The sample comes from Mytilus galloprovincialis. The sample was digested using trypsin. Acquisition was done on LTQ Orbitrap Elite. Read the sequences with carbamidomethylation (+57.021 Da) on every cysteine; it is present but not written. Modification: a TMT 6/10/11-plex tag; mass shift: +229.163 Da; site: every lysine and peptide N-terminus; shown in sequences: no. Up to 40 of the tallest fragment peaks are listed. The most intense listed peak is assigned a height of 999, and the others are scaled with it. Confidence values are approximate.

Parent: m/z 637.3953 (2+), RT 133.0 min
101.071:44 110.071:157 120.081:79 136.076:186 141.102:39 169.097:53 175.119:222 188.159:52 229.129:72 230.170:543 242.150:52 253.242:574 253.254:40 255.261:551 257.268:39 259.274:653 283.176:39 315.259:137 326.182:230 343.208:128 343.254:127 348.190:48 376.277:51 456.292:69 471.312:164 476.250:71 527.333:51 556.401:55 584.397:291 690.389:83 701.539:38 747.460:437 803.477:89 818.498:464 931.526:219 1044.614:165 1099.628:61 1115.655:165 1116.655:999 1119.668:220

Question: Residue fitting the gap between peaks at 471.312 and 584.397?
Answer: The spacing comes out at 113.085. That corresponds to leucine or isoleucine (L/I), residue mass 113.084.

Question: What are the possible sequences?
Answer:
  LQLYAIPAR [99%]

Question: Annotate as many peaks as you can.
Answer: 101.071 is immonium Q | 136.076 is immonium Y | 175.119 is y1 | 229.129 is y2-NH3 | 230.170 is intact tag | 315.259 is a1 | 326.182 is y3-NH3 | 343.208 is y3 | 343.254 is b1 | 348.190 is internal-LYA | 456.292 is y4 | 471.312 is b2 | 476.250 is internal-QLYA | 527.333 is y5 | 556.401 is a3 | 584.397 is b3 | 690.389 is y6 | 747.460 is b4 | 803.477 is y7 | 818.498 is b5